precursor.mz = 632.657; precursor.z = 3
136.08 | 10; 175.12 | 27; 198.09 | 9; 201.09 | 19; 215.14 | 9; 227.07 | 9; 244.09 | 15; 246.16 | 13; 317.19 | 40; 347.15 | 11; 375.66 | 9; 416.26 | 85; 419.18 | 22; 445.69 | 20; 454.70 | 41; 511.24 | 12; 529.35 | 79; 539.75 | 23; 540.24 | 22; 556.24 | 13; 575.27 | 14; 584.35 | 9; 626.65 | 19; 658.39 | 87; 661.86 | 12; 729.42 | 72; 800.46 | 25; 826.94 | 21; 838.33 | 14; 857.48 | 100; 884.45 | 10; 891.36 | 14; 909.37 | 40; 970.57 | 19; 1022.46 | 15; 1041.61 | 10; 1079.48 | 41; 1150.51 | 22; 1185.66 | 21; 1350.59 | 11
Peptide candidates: {"QDSSGVHGSALGAAEIVAAR": 0.99}
Modifications: none | Elemental formula: C78H130N26O29 | Protein: Transketolase (Pden_1275, A1B1I6)
Peak identities: 175.12 = y1; 201.09 = int(AE); 227.07 = b2-NH3; 244.09 = b2; 246.16 = y2; 317.19 = y3; 347.15 = b7-H2O++; 375.66 = b8-H2O++; 416.26 = y4; 419.18 = b9-H2O++; 454.70 = b10-H2O++; 511.24 = b11-H2O++; 529.35 = y5; 539.75 = b12-H2O++; 540.24 = b12-NH3++; 556.24 = b6-H2O; 575.27 = b13-H2O++; 626.65 = p-H2O+++; 658.39 = y6; 661.86 = y14++; 729.42 = y7; 800.46 = y8; 826.94 = y18++; 838.33 = b9-NH3; 857.48 = y9; 884.45 = y19++; 909.37 = b10-NH3; 970.57 = y10; 1022.46 = b11-NH3; 1041.61 = y11; 1079.48 = b12-NH3; 1150.51 = b13-NH3; 1185.66 = y13; 1350.59 = b15-NH3

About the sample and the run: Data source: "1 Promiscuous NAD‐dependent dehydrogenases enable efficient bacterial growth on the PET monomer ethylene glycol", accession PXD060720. The sample analysed here came from Paracoccus denitrificans SD1. Sample details: material: cells. Proteins were digested with trypsin. Recorded with HCD fragmentation (instrument: Orbitrap Exploris 480).